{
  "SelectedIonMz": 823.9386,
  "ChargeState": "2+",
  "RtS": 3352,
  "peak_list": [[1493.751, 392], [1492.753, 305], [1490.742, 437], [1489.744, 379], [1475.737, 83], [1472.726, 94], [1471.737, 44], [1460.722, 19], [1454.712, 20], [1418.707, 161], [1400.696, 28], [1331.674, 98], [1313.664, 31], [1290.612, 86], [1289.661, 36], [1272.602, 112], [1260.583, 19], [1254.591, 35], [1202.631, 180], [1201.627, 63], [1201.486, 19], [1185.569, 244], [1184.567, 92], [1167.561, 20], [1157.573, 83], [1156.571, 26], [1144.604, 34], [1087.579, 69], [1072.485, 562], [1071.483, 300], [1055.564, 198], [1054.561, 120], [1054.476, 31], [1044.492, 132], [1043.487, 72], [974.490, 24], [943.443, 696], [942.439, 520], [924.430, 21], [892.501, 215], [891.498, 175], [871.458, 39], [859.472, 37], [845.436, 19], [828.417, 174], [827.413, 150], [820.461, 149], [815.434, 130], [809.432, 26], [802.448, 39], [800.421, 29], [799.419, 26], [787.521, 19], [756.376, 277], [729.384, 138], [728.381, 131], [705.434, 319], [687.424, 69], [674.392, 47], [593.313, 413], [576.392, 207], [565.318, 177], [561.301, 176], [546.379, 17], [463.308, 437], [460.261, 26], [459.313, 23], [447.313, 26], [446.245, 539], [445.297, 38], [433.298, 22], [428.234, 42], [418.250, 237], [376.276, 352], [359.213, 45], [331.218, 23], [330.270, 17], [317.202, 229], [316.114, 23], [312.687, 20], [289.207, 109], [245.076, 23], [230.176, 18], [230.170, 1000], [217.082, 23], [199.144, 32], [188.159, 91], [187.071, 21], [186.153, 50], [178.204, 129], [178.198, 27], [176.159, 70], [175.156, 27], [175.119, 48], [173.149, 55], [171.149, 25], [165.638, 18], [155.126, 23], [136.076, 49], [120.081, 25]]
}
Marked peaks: 376.276 y1, 463.308 y2, 576.392 y3, 705.434 y4, 820.461 y5, 891.498 y6, 1054.561 y7, 1201.627 y8, 317.202 b1, 446.245 b2, 593.313 b3, 756.376 b4, 827.413 b5, 942.439 b6, 1071.483 b7, 1184.567 b8, 445.297 y2-H2O, 687.424 y4-H2O, 802.448 y5-H2O, 428.234 b2-H2O, 924.430 b6-H2O, 289.207 a1, 418.250 a2, 565.318 a3, 728.381 a4, 799.419 a5, 1043.487 a7, 1156.571 a8, 187.071 AD internal, 217.082 DE-CO internal, 245.076 DE internal, 316.114 ADE internal, 120.081 imm. F, 136.076 imm. Y, 230.170 tag ion
Ranked matches:
#1 [+229.1629]-SEFYADEISK[+229.1629], probability 99%
Mass error: +1.3 ppm | Backbone bonds with an ion: 9 of 9 | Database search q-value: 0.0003 | Observed mass: 1645.863 Da | Order taken from the database: none

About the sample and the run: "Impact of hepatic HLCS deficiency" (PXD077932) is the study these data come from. This sample is of Mus musculus origin. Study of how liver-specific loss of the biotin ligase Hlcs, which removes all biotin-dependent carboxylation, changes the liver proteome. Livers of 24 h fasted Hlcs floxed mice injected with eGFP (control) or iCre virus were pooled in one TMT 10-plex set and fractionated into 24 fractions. Recorded for this sample: run type: fraction series; material: liver; genotype: Hlcs floxed; time: 24 h fasted; tmt mix: eGFP-injected control and iCre-injected Hlcs liver knockout; fraction: 15. Cleavage enzyme: trypsin. The measurements used Orbitrap Fusion Lumos as the mass spectrometer and HCD for fragmentation.